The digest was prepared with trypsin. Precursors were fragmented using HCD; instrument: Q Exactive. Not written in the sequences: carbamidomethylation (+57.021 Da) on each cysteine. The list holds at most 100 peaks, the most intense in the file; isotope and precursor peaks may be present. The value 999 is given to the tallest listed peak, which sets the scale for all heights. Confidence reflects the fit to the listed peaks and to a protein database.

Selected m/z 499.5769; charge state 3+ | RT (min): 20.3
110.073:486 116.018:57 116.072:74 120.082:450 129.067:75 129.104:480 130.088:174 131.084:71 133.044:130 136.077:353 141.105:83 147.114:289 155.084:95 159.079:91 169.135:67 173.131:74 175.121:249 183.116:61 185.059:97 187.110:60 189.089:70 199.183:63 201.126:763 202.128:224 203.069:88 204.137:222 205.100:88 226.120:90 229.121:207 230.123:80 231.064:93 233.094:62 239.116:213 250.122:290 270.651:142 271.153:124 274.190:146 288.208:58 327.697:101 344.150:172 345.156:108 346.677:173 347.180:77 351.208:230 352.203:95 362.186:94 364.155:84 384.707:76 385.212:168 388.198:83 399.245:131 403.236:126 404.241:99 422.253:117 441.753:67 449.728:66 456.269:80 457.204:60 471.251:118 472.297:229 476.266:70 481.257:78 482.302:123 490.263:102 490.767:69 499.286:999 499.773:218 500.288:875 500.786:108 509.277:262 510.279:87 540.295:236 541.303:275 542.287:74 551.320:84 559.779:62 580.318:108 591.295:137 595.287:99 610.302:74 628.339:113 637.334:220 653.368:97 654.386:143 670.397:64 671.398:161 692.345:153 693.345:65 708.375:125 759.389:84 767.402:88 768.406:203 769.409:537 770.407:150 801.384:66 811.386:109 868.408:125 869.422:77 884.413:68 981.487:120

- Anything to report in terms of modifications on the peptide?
  No, none to report.

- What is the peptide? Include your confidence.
  * NYTHICAGASAFGK (prob. 0.99)

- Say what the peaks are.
  110.073: imm H; 129.104: y1-H2O; 120.082: imm F; 136.077: imm Y; 250.122: a2; 147.114: y1; 509.277: y5; 351.208: y3; 204.137: y2; 637.334: y7; 130.088: y1-NH3; 133.044: imm C(cam); 708.375: y8; 868.408: y9; 981.487: y10; 580.318: y6; 352.203: int(THI); 510.279: y5 iso1; 610.302: y12^2; 559.779: y11^2; 187.110: y2-NH3